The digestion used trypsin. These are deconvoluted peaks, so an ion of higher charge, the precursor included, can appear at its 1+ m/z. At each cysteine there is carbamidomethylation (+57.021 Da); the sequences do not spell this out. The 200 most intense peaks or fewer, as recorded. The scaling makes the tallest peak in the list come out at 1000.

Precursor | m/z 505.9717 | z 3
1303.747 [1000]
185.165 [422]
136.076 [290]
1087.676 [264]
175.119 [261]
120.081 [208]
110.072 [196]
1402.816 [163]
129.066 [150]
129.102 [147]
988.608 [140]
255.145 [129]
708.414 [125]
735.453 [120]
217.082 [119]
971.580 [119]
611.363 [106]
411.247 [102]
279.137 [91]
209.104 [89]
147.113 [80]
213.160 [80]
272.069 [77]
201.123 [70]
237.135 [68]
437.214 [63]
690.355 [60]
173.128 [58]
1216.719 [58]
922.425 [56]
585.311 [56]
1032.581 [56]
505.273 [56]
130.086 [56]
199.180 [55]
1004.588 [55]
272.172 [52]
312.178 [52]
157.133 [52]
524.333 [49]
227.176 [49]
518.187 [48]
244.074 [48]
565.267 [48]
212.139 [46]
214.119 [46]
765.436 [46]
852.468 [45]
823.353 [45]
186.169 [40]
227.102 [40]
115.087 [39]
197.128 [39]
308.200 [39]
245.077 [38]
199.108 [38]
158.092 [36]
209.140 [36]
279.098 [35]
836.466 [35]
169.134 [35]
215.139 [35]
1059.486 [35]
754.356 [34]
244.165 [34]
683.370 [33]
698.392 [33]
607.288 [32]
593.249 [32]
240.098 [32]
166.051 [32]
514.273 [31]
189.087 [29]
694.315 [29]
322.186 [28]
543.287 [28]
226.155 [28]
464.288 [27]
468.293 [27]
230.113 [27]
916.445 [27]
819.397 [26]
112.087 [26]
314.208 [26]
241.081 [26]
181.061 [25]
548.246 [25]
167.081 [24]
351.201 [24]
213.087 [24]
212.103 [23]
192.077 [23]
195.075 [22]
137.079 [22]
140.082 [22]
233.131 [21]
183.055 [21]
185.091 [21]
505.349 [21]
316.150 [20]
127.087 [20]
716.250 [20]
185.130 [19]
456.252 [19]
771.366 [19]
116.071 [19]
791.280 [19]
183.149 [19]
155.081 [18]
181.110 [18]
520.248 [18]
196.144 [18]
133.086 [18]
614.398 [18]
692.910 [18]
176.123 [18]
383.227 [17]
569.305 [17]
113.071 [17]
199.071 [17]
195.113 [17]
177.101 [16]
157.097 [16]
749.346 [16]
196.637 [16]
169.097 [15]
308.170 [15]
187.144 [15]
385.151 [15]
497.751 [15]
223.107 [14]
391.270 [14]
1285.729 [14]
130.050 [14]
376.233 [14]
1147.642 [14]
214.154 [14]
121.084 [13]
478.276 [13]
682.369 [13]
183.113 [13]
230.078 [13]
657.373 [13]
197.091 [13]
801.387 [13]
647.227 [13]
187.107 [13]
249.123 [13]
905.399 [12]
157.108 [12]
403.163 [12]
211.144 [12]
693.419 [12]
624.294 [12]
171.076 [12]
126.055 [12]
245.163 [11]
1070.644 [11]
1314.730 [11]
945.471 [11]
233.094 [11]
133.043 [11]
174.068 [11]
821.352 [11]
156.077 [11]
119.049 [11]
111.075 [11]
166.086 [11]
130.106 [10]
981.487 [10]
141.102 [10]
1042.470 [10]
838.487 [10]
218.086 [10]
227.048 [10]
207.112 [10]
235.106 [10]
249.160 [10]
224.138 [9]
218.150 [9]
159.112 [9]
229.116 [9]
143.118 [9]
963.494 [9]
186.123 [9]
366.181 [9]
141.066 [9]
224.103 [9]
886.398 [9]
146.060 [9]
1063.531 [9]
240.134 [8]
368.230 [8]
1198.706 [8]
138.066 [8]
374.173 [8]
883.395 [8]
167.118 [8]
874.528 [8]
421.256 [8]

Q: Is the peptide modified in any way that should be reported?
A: No modifications to list.

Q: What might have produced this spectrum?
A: LVSEVPRPVAPVPR
Match probability: 99%

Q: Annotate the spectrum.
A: 112.087 -> imm(R-NH3), 157.108 -> y1-H2O, 158.092 -> y1-NH3, 175.119 -> y1, 176.123 -> y1 isotope, 185.165 -> a2, 186.123 -> y3 2+, 186.169 -> a2 isotope, 213.160 -> b2, 255.145 -> y2-NH3, 272.172 -> y2, 316.150 -> internal-VSE, 368.230 -> y7 2+, 464.288 -> internal-PVAPV, 468.293 -> y4, 692.910 -> y13-H2O 2+, 735.453 -> y7, 874.528 -> y8-NH3, 971.580 -> y9-NH3, 988.608 -> y9, 1070.644 -> y10-NH3, 1087.676 -> y10, 1198.706 -> y11-H2O, 1216.719 -> y11, 1285.729 -> y12-H2O, 1303.747 -> y12, 1402.816 -> y13

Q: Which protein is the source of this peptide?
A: Mitogen-activated protein kinase kinase kinase 4 isoform X1 (LOC118269671, A0A9R0D5S7, Spodoptera frugiperda), residues 986 to 999 (shared; other genes: 1).

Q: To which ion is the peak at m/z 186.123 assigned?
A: m/z 186.123 is y3 2+: the last 3 residues (VPR), charge 2+.